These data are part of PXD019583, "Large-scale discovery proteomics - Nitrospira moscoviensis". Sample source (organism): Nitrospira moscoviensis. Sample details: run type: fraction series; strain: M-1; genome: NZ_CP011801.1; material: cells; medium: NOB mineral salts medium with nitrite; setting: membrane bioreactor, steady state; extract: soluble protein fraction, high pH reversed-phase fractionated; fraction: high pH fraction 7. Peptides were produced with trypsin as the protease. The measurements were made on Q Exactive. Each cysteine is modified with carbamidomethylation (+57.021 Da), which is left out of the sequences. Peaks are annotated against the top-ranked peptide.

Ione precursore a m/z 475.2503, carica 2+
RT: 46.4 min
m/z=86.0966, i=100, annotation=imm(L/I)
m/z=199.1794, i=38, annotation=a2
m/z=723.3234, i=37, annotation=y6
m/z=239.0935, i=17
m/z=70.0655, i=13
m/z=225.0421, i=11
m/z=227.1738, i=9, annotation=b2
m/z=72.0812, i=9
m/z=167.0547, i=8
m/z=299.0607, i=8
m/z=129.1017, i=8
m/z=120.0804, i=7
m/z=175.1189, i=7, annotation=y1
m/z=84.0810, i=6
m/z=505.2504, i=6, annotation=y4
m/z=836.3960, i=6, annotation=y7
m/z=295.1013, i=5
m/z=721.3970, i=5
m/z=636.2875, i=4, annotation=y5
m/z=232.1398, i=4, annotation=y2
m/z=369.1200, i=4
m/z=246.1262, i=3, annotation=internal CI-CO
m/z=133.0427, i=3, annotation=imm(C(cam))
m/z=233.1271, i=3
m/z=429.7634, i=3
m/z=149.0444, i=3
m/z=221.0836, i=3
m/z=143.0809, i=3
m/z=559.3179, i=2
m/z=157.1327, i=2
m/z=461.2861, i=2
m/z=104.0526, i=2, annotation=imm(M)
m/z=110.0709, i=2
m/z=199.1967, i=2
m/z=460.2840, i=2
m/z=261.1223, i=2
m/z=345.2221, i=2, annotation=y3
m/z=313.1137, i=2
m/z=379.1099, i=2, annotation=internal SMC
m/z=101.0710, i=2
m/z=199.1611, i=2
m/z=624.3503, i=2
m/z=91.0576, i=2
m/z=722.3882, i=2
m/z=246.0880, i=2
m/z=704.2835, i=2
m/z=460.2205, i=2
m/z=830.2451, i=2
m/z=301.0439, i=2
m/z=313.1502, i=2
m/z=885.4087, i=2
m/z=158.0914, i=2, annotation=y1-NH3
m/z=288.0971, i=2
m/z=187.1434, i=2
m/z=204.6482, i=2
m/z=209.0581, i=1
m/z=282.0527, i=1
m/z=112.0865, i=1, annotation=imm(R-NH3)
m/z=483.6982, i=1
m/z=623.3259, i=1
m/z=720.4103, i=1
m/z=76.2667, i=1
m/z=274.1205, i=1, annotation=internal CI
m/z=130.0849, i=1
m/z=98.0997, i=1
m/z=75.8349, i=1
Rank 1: LLSMCIGR
Assignment confidence: secure
Precursor mass error: -2.6 ppm
Share of listed intensity explained: 57%
Protein match: Putative NHL repeat protein (NITMOv2_1342, A0A0K2G9Z7)
Location: 154-161
Protein's organism: Nitrospira moscoviensis